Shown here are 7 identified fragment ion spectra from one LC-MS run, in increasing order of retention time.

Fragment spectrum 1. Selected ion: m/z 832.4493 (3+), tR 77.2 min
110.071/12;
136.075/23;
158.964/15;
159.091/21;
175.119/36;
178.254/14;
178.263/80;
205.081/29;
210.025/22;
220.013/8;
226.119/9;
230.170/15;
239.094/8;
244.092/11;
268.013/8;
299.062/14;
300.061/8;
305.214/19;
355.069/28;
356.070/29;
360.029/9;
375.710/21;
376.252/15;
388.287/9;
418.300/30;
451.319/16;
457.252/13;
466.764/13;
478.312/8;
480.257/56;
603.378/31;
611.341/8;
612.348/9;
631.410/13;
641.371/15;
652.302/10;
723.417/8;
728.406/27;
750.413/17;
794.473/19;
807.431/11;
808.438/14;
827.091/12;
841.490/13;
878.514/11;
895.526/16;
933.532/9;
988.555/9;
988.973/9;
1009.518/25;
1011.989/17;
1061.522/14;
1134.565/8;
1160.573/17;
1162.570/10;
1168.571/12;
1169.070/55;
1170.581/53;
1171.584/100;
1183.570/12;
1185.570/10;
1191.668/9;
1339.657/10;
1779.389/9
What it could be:
1) [TMTpro]-IGQM[Oxidation]LSIQDNSFISPQLQR	99%
Matched peaks:
110.071/12 [n/a];
136.075/23 [n/a];
158.964/15 [n/a];
159.091/21 [n/a];
175.119/36 [y1];
178.254/14 [n/a];
178.263/80 [n/a];
205.081/29 [n/a];
210.025/22 [n/a];
220.013/8 [n/a];
226.119/9 [n/a];
230.170/15 [n/a];
239.094/8 [n/a];
244.092/11 [n/a];
268.013/8 [n/a];
299.062/14 [n/a];
300.061/8 [n/a];
305.214/19 [tag ion];
355.069/28 [n/a];
356.070/29 [n/a];
360.029/9 [n/a];
375.710/21 [n/a];
376.252/15 [n/a];
388.287/9 [n/a];
418.300/30 [b1];
451.319/16 [n/a];
457.252/13 [n/a];
466.764/13 [n/a];
478.312/8 [n/a];
480.257/56 [n/a];
603.378/31 [b3];
611.341/8 [n/a];
612.348/9 [n/a];
631.410/13 [n/a];
641.371/15 [y5];
652.302/10 [n/a];
723.417/8 [n/a];
728.406/27 [y6];
750.413/17 [b4];
794.473/19 [n/a];
807.431/11 [n/a];
808.438/14 [n/a];
827.091/12 [n/a];
841.490/13 [y7];
878.514/11 [n/a];
895.526/16 [n/a];
933.532/9 [n/a];
988.555/9 [y8];
988.973/9 [n/a];
1009.518/25 [n/a];
1011.989/17 [n/a];
1061.522/14 [n/a];
1134.565/8 [n/a];
1160.573/17 [n/a];
1162.570/10 [n/a];
1168.571/12 [n/a];
1169.070/55 [n/a];
1170.581/53 [n/a];
1171.584/100 [n/a];
1183.570/12 [n/a];
1185.570/10 [n/a];
1191.668/9 [b8];
1339.657/10 [n/a];
1779.389/9 [n/a]

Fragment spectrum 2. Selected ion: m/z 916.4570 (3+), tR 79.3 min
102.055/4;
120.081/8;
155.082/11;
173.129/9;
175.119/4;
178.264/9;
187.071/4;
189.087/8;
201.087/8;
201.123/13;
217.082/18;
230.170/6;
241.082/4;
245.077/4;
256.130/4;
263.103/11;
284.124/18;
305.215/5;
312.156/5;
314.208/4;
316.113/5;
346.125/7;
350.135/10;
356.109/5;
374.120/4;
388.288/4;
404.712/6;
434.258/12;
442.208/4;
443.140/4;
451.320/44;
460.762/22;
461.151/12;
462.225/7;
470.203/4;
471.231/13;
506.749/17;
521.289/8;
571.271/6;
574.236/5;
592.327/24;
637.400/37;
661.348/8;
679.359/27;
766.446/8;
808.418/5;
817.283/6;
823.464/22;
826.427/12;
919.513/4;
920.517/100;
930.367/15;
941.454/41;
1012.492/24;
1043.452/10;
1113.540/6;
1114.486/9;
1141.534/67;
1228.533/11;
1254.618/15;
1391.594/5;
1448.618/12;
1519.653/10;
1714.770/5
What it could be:
1) [TMTpro]-ESASFDAEISEEDIPGEWK[TMTpro]	99%
Matched peaks:
102.055/4 [imm(E)];
120.081/8 [imm(F)];
155.082/11 [int PG];
173.129/9 [int IS-CO];
175.119/4 [n/a];
178.264/9 [n/a];
187.071/4 [int DA];
189.087/8 [int SE-CO];
201.087/8 [int AE];
201.123/13 [int IS];
217.082/18 [int SE];
230.170/6 [n/a];
241.082/4 [n/a];
245.077/4 [int ED];
256.130/4 [n/a];
263.103/11 [int FD];
284.124/18 [int PGE];
305.215/5 [tag ion];
312.156/5 [n/a];
314.208/4 [n/a];
316.113/5 [int DAE];
346.125/7 [int SEE];
350.135/10 [int SFD];
356.109/5 [int EED-H2O];
374.120/4 [int EED];
388.288/4 [n/a];
404.712/6 [n/a];
434.258/12 [b1];
442.208/4 [n/a];
443.140/4 [n/a];
451.320/44 [y1];
460.762/22 [y5²⁺];
461.151/12 [int SEED];
462.225/7 [n/a];
470.203/4 [int PGEW];
471.231/13 [n/a];
506.749/17 [n/a];
521.289/8 [b2];
571.271/6 [n/a];
574.236/5 [n/a];
592.327/24 [b3];
637.400/37 [y2];
661.348/8 [b4-H2O];
679.359/27 [b4];
766.446/8 [y3];
808.418/5 [b5-H2O];
817.283/6 [n/a];
823.464/22 [y4];
826.427/12 [b5];
919.513/4 [n/a];
920.517/100 [y5];
930.367/15 [n/a];
941.454/41 [b6];
1012.492/24 [b7];
1043.452/10 [n/a];
1113.540/6 [a8];
1114.486/9 [n/a];
1141.534/67 [b8];
1228.533/11 [n/a];
1254.618/15 [b9];
1391.594/5 [n/a];
1448.618/12 [n/a];
1519.653/10 [n/a];
1714.770/5 [b13]

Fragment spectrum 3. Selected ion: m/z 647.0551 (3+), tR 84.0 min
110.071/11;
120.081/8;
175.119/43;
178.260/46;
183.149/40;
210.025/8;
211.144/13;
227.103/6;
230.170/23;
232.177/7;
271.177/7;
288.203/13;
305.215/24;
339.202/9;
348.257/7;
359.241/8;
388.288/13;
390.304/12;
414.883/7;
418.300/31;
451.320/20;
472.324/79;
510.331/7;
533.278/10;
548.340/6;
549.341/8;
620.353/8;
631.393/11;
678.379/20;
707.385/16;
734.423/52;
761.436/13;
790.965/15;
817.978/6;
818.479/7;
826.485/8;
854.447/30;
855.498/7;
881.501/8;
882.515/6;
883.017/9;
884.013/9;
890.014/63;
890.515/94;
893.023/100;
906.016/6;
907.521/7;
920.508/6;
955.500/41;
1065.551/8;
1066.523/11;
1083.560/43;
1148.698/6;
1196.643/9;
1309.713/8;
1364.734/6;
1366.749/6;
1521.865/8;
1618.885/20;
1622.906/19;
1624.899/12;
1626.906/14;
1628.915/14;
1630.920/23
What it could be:
1) [TMTpro]-IMELEK[TMTpro]DLALR	99%
Matched peaks:
110.071/11 [n/a];
120.081/8 [n/a];
175.119/43 [y1];
178.260/46 [n/a];
183.149/40 [n/a];
210.025/8 [n/a];
211.144/13 [n/a];
227.103/6 [n/a];
230.170/23 [n/a];
232.177/7 [n/a];
271.177/7 [y2-NH3];
288.203/13 [y2];
305.215/24 [tag ion];
339.202/9 [n/a];
348.257/7 [n/a];
359.241/8 [y3];
388.288/13 [n/a];
390.304/12 [a1];
414.883/7 [n/a];
418.300/31 [b1];
451.320/20 [n/a];
472.324/79 [y4];
510.331/7 [y6²⁺];
533.278/10 [n/a];
548.340/6 [n/a];
549.341/8 [b2];
620.353/8 [n/a];
631.393/11 [y8²⁺];
678.379/20 [b3];
707.385/16 [n/a];
734.423/52 [b7²⁺];
761.436/13 [y10²⁺];
790.965/15 [b8²⁺];
817.978/6 [n/a];
818.479/7 [n/a];
826.485/8 [b9²⁺];
854.447/30 [n/a];
855.498/7 [n/a];
881.501/8 [n/a];
882.515/6 [n/a];
883.017/9 [b10²⁺];
884.013/9 [n/a];
890.014/63 [n/a];
890.515/94 [n/a];
893.023/100 [n/a];
906.016/6 [n/a];
907.521/7 [n/a];
920.508/6 [b5];
955.500/41 [n/a];
1065.551/8 [n/a];
1066.523/11 [n/a];
1083.560/43 [n/a];
1148.698/6 [y7];
1196.643/9 [n/a];
1309.713/8 [n/a];
1364.734/6 [n/a];
1366.749/6 [n/a];
1521.865/8 [y10];
1618.885/20 [n/a];
1622.906/19 [n/a];
1624.899/12 [n/a];
1626.906/14 [n/a];
1628.915/14 [n/a];
1630.920/23 [n/a]

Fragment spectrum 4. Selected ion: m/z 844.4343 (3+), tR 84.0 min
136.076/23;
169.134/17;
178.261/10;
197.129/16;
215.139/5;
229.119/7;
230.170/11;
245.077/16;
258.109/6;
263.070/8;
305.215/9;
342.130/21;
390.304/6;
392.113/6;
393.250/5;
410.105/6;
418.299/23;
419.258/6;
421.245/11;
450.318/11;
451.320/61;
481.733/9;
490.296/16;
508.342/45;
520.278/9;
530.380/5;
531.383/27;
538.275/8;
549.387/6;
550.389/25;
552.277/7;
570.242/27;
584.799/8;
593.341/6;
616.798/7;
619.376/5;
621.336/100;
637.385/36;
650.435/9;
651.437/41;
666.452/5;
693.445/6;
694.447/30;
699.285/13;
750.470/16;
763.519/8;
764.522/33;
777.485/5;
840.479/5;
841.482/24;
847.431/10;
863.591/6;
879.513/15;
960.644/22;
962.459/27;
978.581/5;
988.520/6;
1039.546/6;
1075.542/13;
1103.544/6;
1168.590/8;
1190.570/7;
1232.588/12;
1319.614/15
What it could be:
1) [TMTpro]-NAMPEDIDEYAVEIEGK[TMTpro]	99%
Matched peaks:
136.076/23 [imm(Y)];
169.134/17 [n/a];
178.261/10 [n/a];
197.129/16 [n/a];
215.139/5 [n/a];
229.119/7 [int DI];
230.170/11 [n/a];
245.077/16 [int ED];
258.109/6 [n/a];
263.070/8 [n/a];
305.215/9 [tag ion];
342.130/21 [int PED];
390.304/6 [n/a];
392.113/6 [n/a];
393.250/5 [n/a];
410.105/6 [n/a];
418.299/23 [n/a];
419.258/6 [b1];
421.245/11 [n/a];
450.318/11 [n/a];
451.320/61 [y1];
481.733/9 [n/a];
490.296/16 [b2];
508.342/45 [y2];
520.278/9 [n/a];
530.380/5 [n/a];
531.383/27 [n/a];
538.275/8 [n/a];
549.387/6 [n/a];
550.389/25 [n/a];
552.277/7 [n/a];
570.242/27 [int PEDID];
584.799/8 [n/a];
593.341/6 [a3];
616.798/7 [n/a];
619.376/5 [y3-H2O];
621.336/100 [b3];
637.385/36 [y3];
650.435/9 [n/a];
651.437/41 [n/a];
666.452/5 [n/a];
693.445/6 [n/a];
694.447/30 [n/a];
699.285/13 [int PEDIDE];
750.470/16 [y4];
763.519/8 [n/a];
764.522/33 [n/a];
777.485/5 [n/a];
840.479/5 [n/a];
841.482/24 [n/a];
847.431/10 [b5];
863.591/6 [n/a];
879.513/15 [y5];
960.644/22 [n/a];
962.459/27 [b6];
978.581/5 [y6];
988.520/6 [n/a];
1039.546/6 [n/a];
1075.542/13 [b7];
1103.544/6 [n/a];
1168.590/8 [n/a];
1190.570/7 [b8];
1232.588/12 [n/a];
1319.614/15 [b9]
Likely co-fragmented peptide: [TMTpro]-ILYM[Oxidation]M[Oxidation]DEINNPVLTVK[TMTpro], charge 3, m/z 845.14; its peaks: b2 531.38, y2 550.39, y3 651.44, b3 694.45, y4 764.52, b4 841.48, y5 863.59, y6 960.64, b5 988.52, b6 1103.54, b7 1232.59

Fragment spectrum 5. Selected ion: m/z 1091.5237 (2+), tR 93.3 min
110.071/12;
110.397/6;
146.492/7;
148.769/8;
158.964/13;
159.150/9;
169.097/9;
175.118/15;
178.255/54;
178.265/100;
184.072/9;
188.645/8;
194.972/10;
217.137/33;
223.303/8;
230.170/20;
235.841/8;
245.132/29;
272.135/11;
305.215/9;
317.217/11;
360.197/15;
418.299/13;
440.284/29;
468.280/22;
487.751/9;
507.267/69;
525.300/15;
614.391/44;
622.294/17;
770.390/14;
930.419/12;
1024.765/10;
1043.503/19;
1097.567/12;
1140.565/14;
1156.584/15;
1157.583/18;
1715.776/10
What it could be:
1) [TMTpro]-YGMNC[Carbamidomethyl]LIQFEDFANR	99%
Matched peaks:
110.071/12 [n/a];
110.397/6 [n/a];
146.492/7 [n/a];
148.769/8 [n/a];
158.964/13 [n/a];
159.150/9 [n/a];
169.097/9 [n/a];
175.118/15 [y1];
178.255/54 [n/a];
178.265/100 [n/a];
184.072/9 [n/a];
188.645/8 [n/a];
194.972/10 [n/a];
217.137/33 [n/a];
223.303/8 [n/a];
230.170/20 [n/a];
235.841/8 [n/a];
245.132/29 [n/a];
272.135/11 [y2-NH3];
305.215/9 [tag ion];
317.217/11 [n/a];
360.197/15 [y3];
418.299/13 [n/a];
440.284/29 [a1];
468.280/22 [b1];
487.751/9 [n/a];
507.267/69 [y4];
525.300/15 [b2];
614.391/44 [n/a];
622.294/17 [y5];
770.390/14 [b4];
930.419/12 [b5];
1024.765/10 [n/a];
1043.503/19 [b6];
1097.567/12 [n/a];
1140.565/14 [n/a];
1156.584/15 [b7];
1157.583/18 [b7 M+1];
1715.776/10 [n/a]

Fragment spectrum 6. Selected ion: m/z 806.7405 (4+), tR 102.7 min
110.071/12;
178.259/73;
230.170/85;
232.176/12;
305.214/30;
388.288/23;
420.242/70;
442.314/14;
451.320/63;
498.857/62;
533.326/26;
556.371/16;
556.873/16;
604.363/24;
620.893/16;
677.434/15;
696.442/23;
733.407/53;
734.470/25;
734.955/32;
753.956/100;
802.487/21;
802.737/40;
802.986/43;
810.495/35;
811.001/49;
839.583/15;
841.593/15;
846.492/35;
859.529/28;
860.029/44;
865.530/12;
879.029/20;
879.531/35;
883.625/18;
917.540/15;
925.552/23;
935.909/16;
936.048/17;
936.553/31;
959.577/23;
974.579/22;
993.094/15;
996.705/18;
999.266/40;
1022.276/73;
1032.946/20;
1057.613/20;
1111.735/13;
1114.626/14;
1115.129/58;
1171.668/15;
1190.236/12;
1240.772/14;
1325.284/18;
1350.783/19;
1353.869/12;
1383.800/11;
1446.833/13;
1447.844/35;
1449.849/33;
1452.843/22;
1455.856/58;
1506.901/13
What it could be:
1) [TMTpro]-DIAEIIK[TMTpro]DIHNLEDIK[TMTpro]K[TMTpro]	99%
Matched peaks:
110.071/12 [imm(H)];
178.259/73 [n/a];
230.170/85 [n/a];
232.176/12 [n/a];
305.214/30 [tag ion];
388.288/23 [n/a];
420.242/70 [b1];
442.314/14 [y2²⁺];
451.320/63 [y1];
498.857/62 [y3²⁺];
533.326/26 [b2];
556.371/16 [y4²⁺];
556.873/16 [y4²⁺ M+1];
604.363/24 [b3];
620.893/16 [y5²⁺];
677.434/15 [y6²⁺];
696.442/23 [b7²⁺];
733.407/53 [b4];
734.470/25 [n/a];
734.955/32 [n/a];
753.956/100 [b8²⁺];
802.487/21 [precursor-NH3⁴⁺];
802.737/40 [precursor-NH3⁴⁺ M+1];
802.986/43 [y8²⁺];
810.495/35 [b9²⁺];
811.001/49 [b9²⁺ M+1];
839.583/15 [n/a];
841.593/15 [n/a];
846.492/35 [b5];
859.529/28 [y9²⁺];
860.029/44 [y9²⁺ M+1];
865.530/12 [n/a];
879.029/20 [b10²⁺];
879.531/35 [b10²⁺ M+1];
883.625/18 [y2];
917.540/15 [n/a];
925.552/23 [n/a];
935.909/16 [n/a];
936.048/17 [b11²⁺];
936.553/31 [b11²⁺ M+1];
959.577/23 [b6];
974.579/22 [n/a];
993.094/15 [n/a];
996.705/18 [y3];
999.266/40 [n/a];
1022.276/73 [n/a];
1032.946/20 [n/a];
1057.613/20 [n/a];
1111.735/13 [y4];
1114.626/14 [b14²⁺];
1115.129/58 [n/a];
1171.668/15 [n/a];
1190.236/12 [n/a];
1240.772/14 [y5];
1325.284/18 [n/a];
1350.783/19 [n/a];
1353.869/12 [y6];
1383.800/11 [n/a];
1446.833/13 [n/a];
1447.844/35 [n/a];
1449.849/33 [n/a];
1452.843/22 [n/a];
1455.856/58 [n/a];
1506.901/13 [b8]

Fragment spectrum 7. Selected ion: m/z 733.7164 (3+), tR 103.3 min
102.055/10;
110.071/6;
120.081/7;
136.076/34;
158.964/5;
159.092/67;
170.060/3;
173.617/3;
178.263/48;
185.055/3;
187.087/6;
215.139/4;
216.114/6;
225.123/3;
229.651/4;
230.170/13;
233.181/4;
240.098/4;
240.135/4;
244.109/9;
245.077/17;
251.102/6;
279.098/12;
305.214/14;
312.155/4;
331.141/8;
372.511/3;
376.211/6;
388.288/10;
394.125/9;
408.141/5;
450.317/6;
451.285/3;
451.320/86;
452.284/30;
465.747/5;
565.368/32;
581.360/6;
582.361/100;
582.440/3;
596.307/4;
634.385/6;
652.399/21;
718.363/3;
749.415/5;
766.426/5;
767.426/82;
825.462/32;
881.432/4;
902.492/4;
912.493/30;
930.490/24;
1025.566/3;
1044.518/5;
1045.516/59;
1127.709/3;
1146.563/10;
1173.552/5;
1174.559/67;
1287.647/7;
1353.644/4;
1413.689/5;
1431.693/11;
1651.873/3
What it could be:
1) [TMTpro]-FLSDYDELSGWMK[TMTpro]	99%
Matched peaks:
102.055/10 [imm(E)];
110.071/6 [n/a];
120.081/7 [imm(F)];
136.076/34 [imm(Y)];
158.964/5 [n/a];
159.092/67 [imm(W)];
170.060/3 [n/a];
173.617/3 [n/a];
178.263/48 [n/a];
185.055/3 [n/a];
187.087/6 [n/a];
215.139/4 [n/a];
216.114/6 [int GW-CO];
225.123/3 [n/a];
229.651/4 [n/a];
230.170/13 [n/a];
233.181/4 [n/a];
240.098/4 [n/a];
240.135/4 [n/a];
244.109/9 [int GW];
245.077/17 [int DE];
251.102/6 [int DY-CO];
279.098/12 [int DY];
305.214/14 [tag ion];
312.155/4 [n/a];
331.141/8 [int SGW];
372.511/3 [n/a];
376.211/6 [y3-NH3²⁺];
388.288/10 [n/a];
394.125/9 [int DYD];
408.141/5 [int YDE];
450.317/6 [n/a];
451.285/3 [n/a];
451.320/86 [y1];
452.284/30 [b1];
465.747/5 [n/a];
565.368/32 [b2];
581.360/6 [n/a];
582.361/100 [y2];
582.440/3 [n/a];
596.307/4 [n/a];
634.385/6 [b3-H2O];
652.399/21 [b3];
718.363/3 [n/a];
749.415/5 [b4-H2O];
766.426/5 [n/a];
767.426/82 [b4];
825.462/32 [y4];
881.432/4 [n/a];
902.492/4 [a5];
912.493/30 [y5];
930.490/24 [b5];
1025.566/3 [n/a];
1044.518/5 [n/a];
1045.516/59 [b6];
1127.709/3 [n/a];
1146.563/10 [a7];
1173.552/5 [n/a];
1174.559/67 [b7];
1287.647/7 [b8];
1353.644/4 [n/a];
1413.689/5 [b10-H2O];
1431.693/11 [b10];
1651.873/3 [n/a]

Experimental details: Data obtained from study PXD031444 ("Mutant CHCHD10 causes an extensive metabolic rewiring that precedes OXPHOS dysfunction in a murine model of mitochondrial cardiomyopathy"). The specimen is from Mus musculus. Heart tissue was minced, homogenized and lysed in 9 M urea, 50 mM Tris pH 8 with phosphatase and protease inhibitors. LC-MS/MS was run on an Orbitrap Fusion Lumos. Sample conditions: material: heart. The digesting enzyme was trypsin. The measurements used Orbitrap Fusion Lumos as the mass spectrometer and HCD for fragmentation.